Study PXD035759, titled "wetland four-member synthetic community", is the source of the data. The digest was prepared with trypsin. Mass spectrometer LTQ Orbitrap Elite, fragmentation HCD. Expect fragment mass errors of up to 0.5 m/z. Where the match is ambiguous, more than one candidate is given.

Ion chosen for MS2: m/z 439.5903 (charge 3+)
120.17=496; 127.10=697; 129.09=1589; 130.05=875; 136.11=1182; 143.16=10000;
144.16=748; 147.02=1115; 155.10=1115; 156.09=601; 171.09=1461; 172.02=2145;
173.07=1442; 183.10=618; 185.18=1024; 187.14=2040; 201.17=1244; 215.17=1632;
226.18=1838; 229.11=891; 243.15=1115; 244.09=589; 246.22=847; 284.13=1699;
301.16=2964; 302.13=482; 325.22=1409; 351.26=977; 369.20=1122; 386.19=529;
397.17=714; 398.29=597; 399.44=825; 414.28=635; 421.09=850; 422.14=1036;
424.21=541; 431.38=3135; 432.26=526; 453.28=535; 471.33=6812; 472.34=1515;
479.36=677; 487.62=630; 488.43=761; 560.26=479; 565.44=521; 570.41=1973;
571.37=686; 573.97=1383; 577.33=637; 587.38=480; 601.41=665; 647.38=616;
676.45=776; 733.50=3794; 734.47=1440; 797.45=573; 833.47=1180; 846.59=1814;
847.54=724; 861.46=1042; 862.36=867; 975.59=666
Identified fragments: 147.02: y1 +K | 246.22: y2 +V | 471.33: y4 +PK | 570.41: y5 +V | 733.50: y6 +Y | 846.59: y7 +L | 975.59: y8 +E | 488.43: y8++ | 573.97: y10++ +GN | 171.09: b2 +GI | 129.09: y1-H2O | 479.36: y8-H2O++ | 325.22: b4-NH3 | 143.16: a2 | 136.11: imm(Y) | 571.37: y5 M+1 | 734.47: y6 M+1 | 847.54: y7 M+1
Sequence: GIGNELYVPKVK, high, 99%
Formula: C61H101N15O17
Calculated monoisotopic mass: 1315.7500 Da
Mass error: -0.7 ppm
Cleavages seen: 8 of 11
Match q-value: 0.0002
Source protein: Xylose isomerase domain protein TIM barrel (Ccel_0500, B8I6J0)
Measured neutral mass: 1315.749 Da
Order taken from the database: G1-I2, G3-N4, P9-K10